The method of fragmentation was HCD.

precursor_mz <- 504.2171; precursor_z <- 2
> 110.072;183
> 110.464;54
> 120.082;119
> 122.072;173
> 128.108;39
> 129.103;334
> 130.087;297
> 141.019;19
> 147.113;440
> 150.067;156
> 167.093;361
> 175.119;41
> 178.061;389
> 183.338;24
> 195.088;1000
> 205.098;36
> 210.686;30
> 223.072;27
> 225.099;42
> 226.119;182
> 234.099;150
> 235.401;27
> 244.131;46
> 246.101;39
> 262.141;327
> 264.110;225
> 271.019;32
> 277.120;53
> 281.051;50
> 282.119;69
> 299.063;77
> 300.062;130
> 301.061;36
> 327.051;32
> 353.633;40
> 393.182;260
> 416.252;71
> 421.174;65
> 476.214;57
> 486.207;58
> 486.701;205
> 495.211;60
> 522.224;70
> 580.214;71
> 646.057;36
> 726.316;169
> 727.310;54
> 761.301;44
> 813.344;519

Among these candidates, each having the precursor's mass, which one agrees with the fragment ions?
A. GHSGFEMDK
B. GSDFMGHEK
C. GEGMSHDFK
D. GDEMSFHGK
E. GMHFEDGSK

Which one? A, GHSGFEMDK.

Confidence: near certain
Identified fragments:
* 147.11 = y_1+
* 262.14 = y_2+
* 393.18 = y_3+
* 522.22 = y_4+
* 726.32 = y_6+
* 813.34 = y_7+
* 195.09 = b_2+
* 282.12 = b_3+
* 486.21 = b_5+
* 129.10 = y_1-H2O+
* 130.09 = y_1-NH3+
* 244.13 = y_2-H2O+
* 264.11 = b_3-H2O+
* 167.09 = a_2+
* 495.21 = p-H2O++
* 205.10 = internal-GF
* 225.10 = internal-HS
* 277.12 = internal-FE
* 421.17 = internal-SGFE
* 110.07 = Imm-H
* 120.08 = Imm-F